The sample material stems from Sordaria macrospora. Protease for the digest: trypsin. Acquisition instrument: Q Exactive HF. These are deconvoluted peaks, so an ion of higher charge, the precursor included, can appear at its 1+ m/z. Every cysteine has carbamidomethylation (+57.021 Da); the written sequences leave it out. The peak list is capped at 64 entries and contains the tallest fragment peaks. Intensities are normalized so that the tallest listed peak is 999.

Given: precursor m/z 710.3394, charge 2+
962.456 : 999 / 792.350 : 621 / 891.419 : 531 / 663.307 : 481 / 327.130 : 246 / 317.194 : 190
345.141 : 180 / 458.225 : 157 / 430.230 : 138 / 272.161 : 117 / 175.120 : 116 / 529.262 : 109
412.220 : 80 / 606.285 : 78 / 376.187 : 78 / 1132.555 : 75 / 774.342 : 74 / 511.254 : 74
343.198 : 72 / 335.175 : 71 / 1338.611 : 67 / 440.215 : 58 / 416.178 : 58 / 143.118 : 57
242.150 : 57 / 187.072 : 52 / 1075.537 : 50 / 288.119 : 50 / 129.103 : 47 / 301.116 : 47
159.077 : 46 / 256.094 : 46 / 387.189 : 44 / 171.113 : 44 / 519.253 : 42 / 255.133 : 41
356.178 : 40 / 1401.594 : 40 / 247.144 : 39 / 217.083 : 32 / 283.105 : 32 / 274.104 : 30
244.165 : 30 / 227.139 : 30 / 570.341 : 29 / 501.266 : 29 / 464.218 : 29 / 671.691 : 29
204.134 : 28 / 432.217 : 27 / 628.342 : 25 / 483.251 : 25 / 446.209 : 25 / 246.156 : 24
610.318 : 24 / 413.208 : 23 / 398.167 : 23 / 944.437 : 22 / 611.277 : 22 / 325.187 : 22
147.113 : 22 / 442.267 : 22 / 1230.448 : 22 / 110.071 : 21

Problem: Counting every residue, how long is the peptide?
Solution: Length: 15 residues.

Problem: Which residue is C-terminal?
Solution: R = arginine.

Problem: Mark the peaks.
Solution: {"internal GI-CO": 143.118, "a2+": 159.077, "internal GI": 171.113, "y1+": 175.120, "b2+": 187.072, "internal DT": 217.083, "internal GIA": 242.150, "y2+": 246.156, "internal DTG-H2O": 256.094, "internal TGI": 272.161, "internal DTG": 274.104, "b3+": 288.119, "y3+": 317.194, "b4-H2O+": 327.130, "internal TGIA": 343.198, "b4+": 345.141, "internal DTGI": 387.189, "a5+": 430.230, "y4+": 432.217, "b5-H2O+": 440.215, "y9++": 446.209, "b5+": 458.225, "a6+": 501.266, "b6-H2O+": 511.254, "y5+": 519.253, "b6+": 529.262, "y6+": 606.285, "b7-H2O+": 610.318, "y7+": 663.307, "y8-H2O+": 774.342, "y8+": 792.350, "y9+": 891.419, "y10-H2O+": 944.437, "y10+": 962.456, "y11+": 1075.537, "y12+": 1132.555}

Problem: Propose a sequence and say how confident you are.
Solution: ADTGIAVEGSSDAAR
Match confidence: confident, 99%
Other contenders: none

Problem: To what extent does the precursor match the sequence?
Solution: The theoretical m/z is 710.3392, which gives an error of +0.3 ppm.

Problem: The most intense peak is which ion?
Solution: Assignment for m/z 962.456: y10+, i.e. the last 10 residues (AVEGSSDAAR), charge 1+.